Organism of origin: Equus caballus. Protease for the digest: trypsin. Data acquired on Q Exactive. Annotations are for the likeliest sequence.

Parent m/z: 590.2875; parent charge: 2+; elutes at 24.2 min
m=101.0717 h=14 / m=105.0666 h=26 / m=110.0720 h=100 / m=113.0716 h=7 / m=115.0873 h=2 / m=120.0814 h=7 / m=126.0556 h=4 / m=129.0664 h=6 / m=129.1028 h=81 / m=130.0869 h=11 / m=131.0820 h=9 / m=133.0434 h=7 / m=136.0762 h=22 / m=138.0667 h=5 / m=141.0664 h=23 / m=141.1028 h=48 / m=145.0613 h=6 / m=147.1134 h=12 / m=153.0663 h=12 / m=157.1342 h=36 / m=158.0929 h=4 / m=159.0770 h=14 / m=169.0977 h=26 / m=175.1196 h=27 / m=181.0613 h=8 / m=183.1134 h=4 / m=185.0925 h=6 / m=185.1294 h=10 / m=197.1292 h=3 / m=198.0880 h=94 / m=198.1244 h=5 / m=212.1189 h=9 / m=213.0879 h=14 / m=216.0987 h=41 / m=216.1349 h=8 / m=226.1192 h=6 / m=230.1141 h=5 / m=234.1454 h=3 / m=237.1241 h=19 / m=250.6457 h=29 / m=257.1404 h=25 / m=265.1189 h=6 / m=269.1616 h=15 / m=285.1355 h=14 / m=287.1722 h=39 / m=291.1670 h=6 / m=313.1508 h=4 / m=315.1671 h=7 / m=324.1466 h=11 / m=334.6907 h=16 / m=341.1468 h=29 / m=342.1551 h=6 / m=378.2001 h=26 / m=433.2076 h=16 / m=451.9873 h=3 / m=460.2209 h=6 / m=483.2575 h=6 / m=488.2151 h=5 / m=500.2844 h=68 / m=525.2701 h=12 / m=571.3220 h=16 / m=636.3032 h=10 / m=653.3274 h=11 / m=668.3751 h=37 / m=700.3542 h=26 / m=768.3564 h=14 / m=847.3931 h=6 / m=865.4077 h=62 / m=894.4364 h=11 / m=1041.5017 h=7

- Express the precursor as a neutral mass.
  Subtract 1.00728 from the m/z and multiply the result by 2: 1178.560 Da.

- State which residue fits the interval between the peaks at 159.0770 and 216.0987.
  The gap equals 57.0217 and corresponds to glycine (G), which has a residue mass of 57.0215.

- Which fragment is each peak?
  imm(Q) 101.0717, imm(F) 120.0814, y1-H2O 129.1028, y1-NH3 130.0869, a2 131.0820, b2-H2O 141.0664, y1 147.1134, b2 159.0770, b3-H2O 198.0880, b3 216.0987, y2-H2O 216.1349, y2 234.1454, a4 287.1722, y3 291.1670, b4 315.1671, int(PDQ) 341.1468, y4 378.2001, y8++ 433.2076, int(PDQF) 488.2151, y5 525.2701, y6-NH3 636.3032, y6 653.3274, y7 768.3564, y8-H2O 847.3931, y8 865.4077

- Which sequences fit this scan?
  ASGVPDQFSGSK
Confidence: 0.99
Alternatives: none

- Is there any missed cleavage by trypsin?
  Count: 0.

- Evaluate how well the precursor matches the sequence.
  By calculation the m/z is 590.2857, which means an error of +3.1 ppm.

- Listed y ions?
  y1, y2, y3, y4, y5, y6, y7 and y8.

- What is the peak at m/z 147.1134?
  For m/z 147.1134, the assignment is y1: the last residue (K), charge 1+.